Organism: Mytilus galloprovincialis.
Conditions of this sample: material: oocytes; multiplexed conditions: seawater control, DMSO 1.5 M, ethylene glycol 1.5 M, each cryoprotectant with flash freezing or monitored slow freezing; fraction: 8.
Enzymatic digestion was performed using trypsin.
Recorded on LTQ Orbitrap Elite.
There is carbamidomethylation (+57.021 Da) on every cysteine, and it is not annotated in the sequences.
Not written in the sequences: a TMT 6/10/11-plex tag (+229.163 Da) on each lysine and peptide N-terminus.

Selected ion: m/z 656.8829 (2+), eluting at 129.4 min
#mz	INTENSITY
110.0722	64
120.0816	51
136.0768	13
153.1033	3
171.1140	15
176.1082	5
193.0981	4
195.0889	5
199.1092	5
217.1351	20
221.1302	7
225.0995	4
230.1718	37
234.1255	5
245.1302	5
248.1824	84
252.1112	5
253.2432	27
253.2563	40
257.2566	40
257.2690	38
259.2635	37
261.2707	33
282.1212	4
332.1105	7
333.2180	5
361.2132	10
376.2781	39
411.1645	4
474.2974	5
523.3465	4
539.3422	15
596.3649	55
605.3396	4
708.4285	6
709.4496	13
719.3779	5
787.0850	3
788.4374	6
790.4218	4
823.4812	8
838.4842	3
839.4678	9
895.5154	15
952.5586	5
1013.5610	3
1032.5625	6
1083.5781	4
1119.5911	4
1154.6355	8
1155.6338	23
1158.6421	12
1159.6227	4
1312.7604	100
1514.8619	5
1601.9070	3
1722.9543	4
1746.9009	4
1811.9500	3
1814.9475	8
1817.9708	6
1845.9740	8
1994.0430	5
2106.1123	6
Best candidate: MIMNAFK, 90%
Mass error: +4.8 ppm
Bond coverage: 6 of 6
Residues the ladder does not order: none
Peak identities: prec 1312.7604, imm. F 120.0816, y1 376.2781, whole tag 230.1718, b1 361.2132, y5 839.4678, y4 708.4285, y6 952.5586, b4 719.3779, b2 474.2974, a1 333.2180, y2 523.3465, b5 790.4218, b3 605.3396